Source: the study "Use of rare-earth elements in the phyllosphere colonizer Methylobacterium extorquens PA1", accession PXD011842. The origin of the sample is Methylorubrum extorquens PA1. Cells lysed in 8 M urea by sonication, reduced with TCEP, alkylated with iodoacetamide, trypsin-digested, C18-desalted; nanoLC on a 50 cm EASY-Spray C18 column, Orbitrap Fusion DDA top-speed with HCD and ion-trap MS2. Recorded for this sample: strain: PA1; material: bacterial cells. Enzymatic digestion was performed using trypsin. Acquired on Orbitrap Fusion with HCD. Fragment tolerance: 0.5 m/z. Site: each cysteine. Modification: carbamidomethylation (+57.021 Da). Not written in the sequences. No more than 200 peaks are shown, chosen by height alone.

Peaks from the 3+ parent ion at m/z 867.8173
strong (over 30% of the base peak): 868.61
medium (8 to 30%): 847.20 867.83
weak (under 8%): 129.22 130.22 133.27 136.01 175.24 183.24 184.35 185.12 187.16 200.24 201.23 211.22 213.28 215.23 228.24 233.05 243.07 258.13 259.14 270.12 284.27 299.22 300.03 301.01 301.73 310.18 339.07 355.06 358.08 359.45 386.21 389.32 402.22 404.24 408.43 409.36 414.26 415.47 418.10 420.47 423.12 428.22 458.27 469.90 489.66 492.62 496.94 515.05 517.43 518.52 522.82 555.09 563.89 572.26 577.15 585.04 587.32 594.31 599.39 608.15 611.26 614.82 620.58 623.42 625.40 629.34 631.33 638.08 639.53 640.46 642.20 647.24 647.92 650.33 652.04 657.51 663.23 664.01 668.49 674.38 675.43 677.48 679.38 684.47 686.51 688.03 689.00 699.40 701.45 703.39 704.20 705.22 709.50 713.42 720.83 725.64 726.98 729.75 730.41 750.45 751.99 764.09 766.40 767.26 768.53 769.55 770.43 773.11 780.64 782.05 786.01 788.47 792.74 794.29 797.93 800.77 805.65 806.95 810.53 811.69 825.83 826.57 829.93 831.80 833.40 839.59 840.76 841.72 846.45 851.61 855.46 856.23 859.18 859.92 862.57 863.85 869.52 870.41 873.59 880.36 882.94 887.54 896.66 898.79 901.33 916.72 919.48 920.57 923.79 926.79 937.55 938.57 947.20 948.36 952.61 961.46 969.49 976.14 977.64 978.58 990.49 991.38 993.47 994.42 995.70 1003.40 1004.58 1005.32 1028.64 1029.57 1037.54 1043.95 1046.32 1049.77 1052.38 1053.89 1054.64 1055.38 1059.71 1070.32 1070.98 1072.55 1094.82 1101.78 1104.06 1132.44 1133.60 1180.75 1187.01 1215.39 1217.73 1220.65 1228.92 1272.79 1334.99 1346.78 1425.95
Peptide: GKPIVVLVNGGAASASEIVAGALQDHK
Match confidence: 99%
Mods: none
Chemical formula: C114H193N33O36
Mass error: +0.6 ppm
Bonds covered: 14 of 26
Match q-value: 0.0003
Source protein: Peptidase S41 (BK022_26465, A0A1S1NZK6)
Residues: 288-314
Species: Methylorubrum extorquens
Precursor neutral mass: 2600.430 Da
Annotated peaks:
* 129.22 = y1-H2O
* 284.27 = y2
* 489.66 = b10(2+)
* 640.46 = y5
* 768.53 = y7
* 769.55 = y7 isotope
* 839.59 = y8
* 898.79 = y19(2+)
* 920.57 = b9
* 938.57 = y9
* 948.36 = y20(2+)
* 977.64 = b10
* 1104.06 = y23(2+)
* 1180.75 = y11
* 1272.79 = y26(2+)
* 1334.99 = b15
* 1425.95 = y14